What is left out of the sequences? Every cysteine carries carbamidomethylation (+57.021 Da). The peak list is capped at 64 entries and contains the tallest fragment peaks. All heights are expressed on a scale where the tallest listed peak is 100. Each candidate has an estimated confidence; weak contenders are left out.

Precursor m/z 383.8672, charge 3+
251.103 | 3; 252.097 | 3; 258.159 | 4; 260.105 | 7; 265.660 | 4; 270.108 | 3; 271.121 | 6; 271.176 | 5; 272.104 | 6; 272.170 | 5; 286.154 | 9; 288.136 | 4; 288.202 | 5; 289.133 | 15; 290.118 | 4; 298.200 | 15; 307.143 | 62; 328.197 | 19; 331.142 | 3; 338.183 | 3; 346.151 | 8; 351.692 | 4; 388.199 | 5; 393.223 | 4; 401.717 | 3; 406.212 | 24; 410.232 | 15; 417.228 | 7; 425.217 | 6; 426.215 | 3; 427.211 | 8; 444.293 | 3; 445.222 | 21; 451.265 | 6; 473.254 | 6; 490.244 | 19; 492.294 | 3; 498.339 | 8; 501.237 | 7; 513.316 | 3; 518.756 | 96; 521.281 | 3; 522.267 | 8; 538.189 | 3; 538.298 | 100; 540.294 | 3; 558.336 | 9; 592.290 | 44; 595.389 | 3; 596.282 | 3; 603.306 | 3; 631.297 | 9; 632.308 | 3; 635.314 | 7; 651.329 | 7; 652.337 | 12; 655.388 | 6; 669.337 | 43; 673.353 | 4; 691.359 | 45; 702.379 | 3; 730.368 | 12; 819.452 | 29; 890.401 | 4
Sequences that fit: {"IGCKVWVCK": "very high, 99%"}
Formula: C51H84N14O12S2 | Mass error: -3.2 ppm | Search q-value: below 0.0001 | Protein: Small ribosomal subunit protein uS3 (rpsC, Q1D769) | Protein positions: 195-203 | Organism: Myxococcus xanthus
Assigned peaks: 307.143 y2+ | 406.212 y3+ | 592.290 y4+ | 691.359 y5+ | 819.452 y6+ | 410.232 y6++ | 490.244 y7++ | 518.756 y8++ | 331.142 b3+ | 289.133 y2-H2O+ | 290.118 y2-NH3+ | 388.199 y3-H2O+ | 288.136 y4-NH3++ | 401.717 y6-NH3++ | 540.294 b5-H2O+ | 258.159 int. VW-CO | 260.105 int. VC | 286.154 int. VW | 346.151 int. GCK | 445.222 int. GCKV | 513.316 int. KVWV

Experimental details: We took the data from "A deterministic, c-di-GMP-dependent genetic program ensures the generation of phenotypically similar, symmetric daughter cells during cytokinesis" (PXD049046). The sample analysed here came from Myxococcus xanthus. The sample: material: cells; treatment: biotin 100 µM and cephalexin 35 µg/ml; time: 4 h; medium: 1% CTT liquid medium; extract: streptavidin enrichment of biotinylated proteins, on-bead tryptic digest. Digestion was done with trypsin. Data were collected with HCD fragmentation on Orbitrap Exploris 480.